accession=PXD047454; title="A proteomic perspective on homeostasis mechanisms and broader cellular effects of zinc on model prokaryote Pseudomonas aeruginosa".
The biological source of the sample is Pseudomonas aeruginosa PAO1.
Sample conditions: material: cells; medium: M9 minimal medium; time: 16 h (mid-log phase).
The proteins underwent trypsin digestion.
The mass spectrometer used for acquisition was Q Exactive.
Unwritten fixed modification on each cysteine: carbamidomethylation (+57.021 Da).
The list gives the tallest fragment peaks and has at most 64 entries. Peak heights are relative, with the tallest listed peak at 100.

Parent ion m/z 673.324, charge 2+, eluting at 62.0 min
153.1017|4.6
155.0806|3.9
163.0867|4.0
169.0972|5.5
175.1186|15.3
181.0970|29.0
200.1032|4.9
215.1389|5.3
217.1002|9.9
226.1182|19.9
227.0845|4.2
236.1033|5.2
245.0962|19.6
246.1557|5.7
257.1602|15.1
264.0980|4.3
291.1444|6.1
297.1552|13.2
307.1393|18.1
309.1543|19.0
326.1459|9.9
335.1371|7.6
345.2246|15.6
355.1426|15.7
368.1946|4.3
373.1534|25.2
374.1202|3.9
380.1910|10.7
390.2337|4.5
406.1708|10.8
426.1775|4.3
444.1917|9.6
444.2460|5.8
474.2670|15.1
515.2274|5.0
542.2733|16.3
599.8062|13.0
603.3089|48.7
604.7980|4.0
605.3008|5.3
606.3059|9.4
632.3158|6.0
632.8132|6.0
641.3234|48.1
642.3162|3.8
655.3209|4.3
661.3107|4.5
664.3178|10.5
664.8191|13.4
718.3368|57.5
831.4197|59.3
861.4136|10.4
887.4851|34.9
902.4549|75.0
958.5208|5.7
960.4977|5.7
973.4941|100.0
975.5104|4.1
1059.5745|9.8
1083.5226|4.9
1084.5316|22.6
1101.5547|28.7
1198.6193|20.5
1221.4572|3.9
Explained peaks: 973.4941 is y_9, 902.4549 is y_8, 831.4197 is y_7, 718.3368 is y_6, 603.3089 is y_5, 641.3234 is parent-CH4SO++, 181.0970 is b_2-CH4SO, 1101.5547 is y_10, 373.1534 is b_3, 1084.5316 is y_10-NH3, 226.1182 is int. PQ, 245.0962 is b_2, 309.1543 is b_3-CH4SO, 542.2733 is y_10-H2O++, 355.1426 is b_3-H2O, 345.2246 is y_3, 175.1186 is y_1, 474.2670 is y_4, 664.8191 is parent-H2O++ 13C, 297.1552 is int. PQA, 599.8062 is y_11++, 380.1910 is b_4-CH4SO, 664.3178 is parent-H2O++, 217.1002 is a_2, 444.1917 is b_4, 246.1557 is y_2, 515.2274 is b_5, 200.1032 is int. QA, 426.1775 is b_4-H2O, 368.1946 is int. PQAA, 227.0845 is b_2-H2O, 374.1202 is int. DEE
Possible peptides:
#1 M(+15.99)PQAAIDEEVAR (99%)
Chemical formula: C55H92N16O21S | Calculated mass: 1344.6344 Da | Explained intensity: 75% | Cleavages seen: 11 of 11 | Neutral mass: 1344.633 Da | Residues the ladder does not order: none